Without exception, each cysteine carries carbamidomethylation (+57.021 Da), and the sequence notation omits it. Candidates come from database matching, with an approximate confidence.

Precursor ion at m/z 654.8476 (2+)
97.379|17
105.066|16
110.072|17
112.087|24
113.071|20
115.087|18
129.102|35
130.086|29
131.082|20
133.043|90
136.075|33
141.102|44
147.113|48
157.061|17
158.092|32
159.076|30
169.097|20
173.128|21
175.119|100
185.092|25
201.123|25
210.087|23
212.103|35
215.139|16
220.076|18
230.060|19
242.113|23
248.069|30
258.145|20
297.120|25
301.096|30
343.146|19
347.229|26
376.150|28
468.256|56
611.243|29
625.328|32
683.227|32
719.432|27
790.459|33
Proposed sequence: ASCSLAGTTLTVK (confidence 85%) or none of these (confidence 15%)
Molecular formula: C54H97N15O20S
Theoretical neutral mass: 1307.6755 Da
Error: +3.9 ppm
Matched intensity: 31%
Bond coverage: 5 of 12
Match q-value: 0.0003
Measured neutral mass: 1307.681 Da
Labelled peaks:
y1-H2O 129.102
y1-NH3 130.086
a2 131.082
C(cam) immonium 133.043
y1 147.113
b2 159.076
b3-H2O 301.096
y3 347.229
y7 719.432
y8 790.459

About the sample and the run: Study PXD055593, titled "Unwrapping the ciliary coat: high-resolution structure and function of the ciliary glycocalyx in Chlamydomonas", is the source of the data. The sample was obtained from Chlamydomonas reinhardtii. The study characterises the ciliary glycocalyx of Chlamydomonas reinhardtii, whose main component is the mucin-like glycoprotein FMG1B, using cryo-EM, cryo-ET and proteomics, and compares wild type with fmg1b and fmg1a-fmg1b mutants. The runs deposited here are in-source CID LC-MS/MS analyses of isolated cilia from the wild-type strain, used to identify N-glycosites of FMG1B. Recorded for this sample: strain: M32; genotype: wild type; material: isolated cilia. Digestion protease: trypsin. MS/MS on Q Exactive HF, fragmentation by HCD.